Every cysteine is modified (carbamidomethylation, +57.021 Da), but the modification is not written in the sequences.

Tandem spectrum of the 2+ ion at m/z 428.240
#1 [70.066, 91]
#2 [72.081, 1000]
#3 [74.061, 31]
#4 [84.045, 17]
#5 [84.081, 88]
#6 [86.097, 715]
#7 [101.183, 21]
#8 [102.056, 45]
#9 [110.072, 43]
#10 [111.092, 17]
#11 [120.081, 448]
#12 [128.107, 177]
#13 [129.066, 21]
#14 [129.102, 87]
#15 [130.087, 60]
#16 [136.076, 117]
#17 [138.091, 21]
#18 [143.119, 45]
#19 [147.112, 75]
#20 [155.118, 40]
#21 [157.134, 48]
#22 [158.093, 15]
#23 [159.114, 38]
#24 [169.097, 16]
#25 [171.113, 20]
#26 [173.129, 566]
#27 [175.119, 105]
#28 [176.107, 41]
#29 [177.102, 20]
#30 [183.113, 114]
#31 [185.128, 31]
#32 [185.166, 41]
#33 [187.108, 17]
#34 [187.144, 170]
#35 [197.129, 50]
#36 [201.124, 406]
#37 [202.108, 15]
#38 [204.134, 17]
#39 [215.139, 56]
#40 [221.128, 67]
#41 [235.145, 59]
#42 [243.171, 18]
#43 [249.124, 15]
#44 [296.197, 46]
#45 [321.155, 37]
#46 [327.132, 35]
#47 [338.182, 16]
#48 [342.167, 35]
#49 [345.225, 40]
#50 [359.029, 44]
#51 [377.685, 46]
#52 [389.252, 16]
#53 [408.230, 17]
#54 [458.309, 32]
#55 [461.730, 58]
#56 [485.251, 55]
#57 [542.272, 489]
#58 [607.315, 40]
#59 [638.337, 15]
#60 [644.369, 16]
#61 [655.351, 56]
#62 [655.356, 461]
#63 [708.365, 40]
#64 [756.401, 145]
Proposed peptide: VTLGFYR [firm, 99%]
Chemical formula: C41H62N10O10; Calculated monoisotopic mass: 854.4650 Da
Peak annotations:
175.12	y1
338.18	y2
485.25	y3
542.27	y4
655.36	y5
756.40	y6
201.12	b2
158.09	y1-NH3
321.16	y2-NH3
183.11	b2-H2O
296.20	b3-H2O
173.13	a2
143.12	LG-CO internal
171.11	LG internal
187.14	TL-CO internal
197.13	TL-H2O internal
215.14	TL internal
72.08	immonium V
74.06	immonium T
86.10	immonium L/I
120.08	immonium F
136.08	immonium Y

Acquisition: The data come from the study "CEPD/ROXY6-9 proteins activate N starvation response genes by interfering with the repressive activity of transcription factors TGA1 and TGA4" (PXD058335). The origin of the sample is Arabidopsis thaliana. Sample details: strain: Col-0; material: root; treatment: biotin 150 µM, 1 h; extract: streptavidin pull-down of biotinylated proteins. Digest: trypsin. Acquisition was done on Q Exactive HF. The peak lists were processed by MaxQuant, which moves fragments of known charge to their 1+ m/z.